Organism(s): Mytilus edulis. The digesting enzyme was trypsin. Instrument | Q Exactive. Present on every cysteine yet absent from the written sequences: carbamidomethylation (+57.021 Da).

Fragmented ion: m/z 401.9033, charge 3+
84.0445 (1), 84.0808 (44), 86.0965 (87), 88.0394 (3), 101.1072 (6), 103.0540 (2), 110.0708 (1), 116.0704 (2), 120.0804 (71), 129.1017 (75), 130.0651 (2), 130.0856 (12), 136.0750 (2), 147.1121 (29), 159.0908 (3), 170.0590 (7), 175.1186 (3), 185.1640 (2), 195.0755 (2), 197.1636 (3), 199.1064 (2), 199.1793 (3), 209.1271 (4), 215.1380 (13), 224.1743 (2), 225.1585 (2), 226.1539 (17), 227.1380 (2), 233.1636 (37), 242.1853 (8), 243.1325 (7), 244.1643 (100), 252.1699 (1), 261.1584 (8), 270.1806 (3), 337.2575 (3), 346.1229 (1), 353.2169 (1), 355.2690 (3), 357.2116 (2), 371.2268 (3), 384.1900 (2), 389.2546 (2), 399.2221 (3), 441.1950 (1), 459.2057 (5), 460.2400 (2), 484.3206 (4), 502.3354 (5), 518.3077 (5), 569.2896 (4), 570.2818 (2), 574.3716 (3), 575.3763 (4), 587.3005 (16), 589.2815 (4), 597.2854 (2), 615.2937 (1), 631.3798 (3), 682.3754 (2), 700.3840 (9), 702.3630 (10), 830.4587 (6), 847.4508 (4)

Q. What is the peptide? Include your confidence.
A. SEATISIKLNK
Confidence: highly likely, 95%

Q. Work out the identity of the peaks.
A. 147.11 y1, 261.16 y2, 502.34 y4, 589.28 b6, 702.36 b7, 830.46 b8, 129.10 y1-18, 130.09 y1-17, 357.21 y3-17, 484.32 y4-18, 355.27 int. IKL, 84.04 immonium E-18, 84.08 immonium K-17, 86.10 immonium L/I, 101.11 immonium K

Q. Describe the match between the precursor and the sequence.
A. The calculated value is m/z 401.9030, and the resulting error is +0.8 ppm.

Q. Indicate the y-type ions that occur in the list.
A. y1, y2 and y4.

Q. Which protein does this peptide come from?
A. Uncharacterized protein (MEDL_1528, A0A8S3PQ86), residues 303 to 313.

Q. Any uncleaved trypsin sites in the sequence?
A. Total missed: 1 (after K8).